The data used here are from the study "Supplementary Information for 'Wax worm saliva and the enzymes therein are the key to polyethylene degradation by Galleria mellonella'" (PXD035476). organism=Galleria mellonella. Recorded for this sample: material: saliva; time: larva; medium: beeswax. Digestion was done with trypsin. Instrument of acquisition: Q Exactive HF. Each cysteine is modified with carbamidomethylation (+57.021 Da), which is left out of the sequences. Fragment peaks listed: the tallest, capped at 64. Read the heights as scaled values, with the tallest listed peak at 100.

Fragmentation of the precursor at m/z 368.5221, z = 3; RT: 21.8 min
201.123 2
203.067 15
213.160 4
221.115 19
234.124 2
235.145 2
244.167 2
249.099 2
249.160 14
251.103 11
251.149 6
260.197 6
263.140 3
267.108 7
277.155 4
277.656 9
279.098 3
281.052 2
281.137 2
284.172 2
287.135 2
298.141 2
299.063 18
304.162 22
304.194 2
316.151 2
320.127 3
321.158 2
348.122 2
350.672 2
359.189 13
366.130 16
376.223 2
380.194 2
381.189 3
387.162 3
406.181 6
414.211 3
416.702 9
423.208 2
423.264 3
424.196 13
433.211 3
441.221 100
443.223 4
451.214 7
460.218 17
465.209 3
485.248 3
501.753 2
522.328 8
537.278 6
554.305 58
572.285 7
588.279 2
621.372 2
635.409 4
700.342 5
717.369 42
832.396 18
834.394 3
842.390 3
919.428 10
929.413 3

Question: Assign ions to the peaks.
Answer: 441.221 = y3, 554.305 = y4, 717.369 = y5, 304.162 = y2, 221.115 = y3++, 832.396 = y6, 460.218 = y7++, 366.130 = int(SDY), 203.067 = int(SD), 249.160 = int(YI-CO), 359.189 = y5++, 424.196 = y3-NH3, 251.103 = int(DY-CO), 919.428 = y7, 277.656 = y4++, 416.702 = y6++, 267.108 = int(HE), 451.214 = y7-H2O++, 251.149 = int(IH), 537.278 = y4-NH3, 700.342 = y5-NH3, 277.155 = int(YI), 279.098 = int(DY), 244.167 = a3, 316.151 = int(LSD), 348.122 = int(SDY-H2O), 287.135 = y2-NH3, 201.123 = int(LS), 249.099 = int(HE-H2O), 350.672 = y5-NH3++, 298.141 = int(LSD-H2O), 423.208 = y3-H2O, 380.194 = int(IHE)

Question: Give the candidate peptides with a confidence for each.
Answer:
1. ALSDYIHER: 99%

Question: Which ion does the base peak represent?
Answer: m/z 441.221 is identified as y3, representing the last 3 residues (HER), charge 1+.

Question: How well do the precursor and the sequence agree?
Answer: We calculate m/z 368.5209, so the error is +3.4 ppm.

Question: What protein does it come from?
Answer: Alpha-galactosidase (LOC113521798, A0A6J3BZC1), residues 104 to 112; it is shared, with other genes numbering 1.

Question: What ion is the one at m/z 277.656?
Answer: m/z 277.656: y4++, the last 4 residues (IHER), charge 2+.